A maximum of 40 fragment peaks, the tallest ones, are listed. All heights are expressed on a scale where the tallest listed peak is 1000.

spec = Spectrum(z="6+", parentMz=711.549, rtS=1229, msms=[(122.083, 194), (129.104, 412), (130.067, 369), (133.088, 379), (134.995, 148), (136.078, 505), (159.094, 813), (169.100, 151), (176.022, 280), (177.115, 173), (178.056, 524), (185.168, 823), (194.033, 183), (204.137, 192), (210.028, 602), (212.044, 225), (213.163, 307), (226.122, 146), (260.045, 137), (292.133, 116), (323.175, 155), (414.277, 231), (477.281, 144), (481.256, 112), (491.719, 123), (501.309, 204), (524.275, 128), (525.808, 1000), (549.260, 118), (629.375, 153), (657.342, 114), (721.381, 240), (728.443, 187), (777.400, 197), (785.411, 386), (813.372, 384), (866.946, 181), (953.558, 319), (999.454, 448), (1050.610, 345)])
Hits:
1) VIPALGKSPPHHSGFQQYQQADASKQLWNPPQVQSPLGK (confidence 60%)
Neutral mass: 4263.250 Da
Assigned peaks: 204.14 (y2); 414.28 (y4); 501.31 (y5); 629.38 (y6); 728.44 (y7); 953.56 (y9); 477.28 (y9 2+); 1050.61 (y10); 525.81 (y10 2+); 213.16 (b2); 129.10 (y1-H2O); 185.17 (a2); 169.10 (PA internal); 226.12 (PQ internal); 292.13 (QY internal); 323.18 (PPQ internal); 136.08 (imm Y); 159.09 (imm W)

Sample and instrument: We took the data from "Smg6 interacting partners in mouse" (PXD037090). Species: Mus musculus. Conditions of this sample: material: testis lysate; treatment: immunoprecipitation with anti-SMG7. Proteins were cut into peptides with trypsin. Spectra were recorded on LTQ Orbitrap Elite using HCD fragmentation.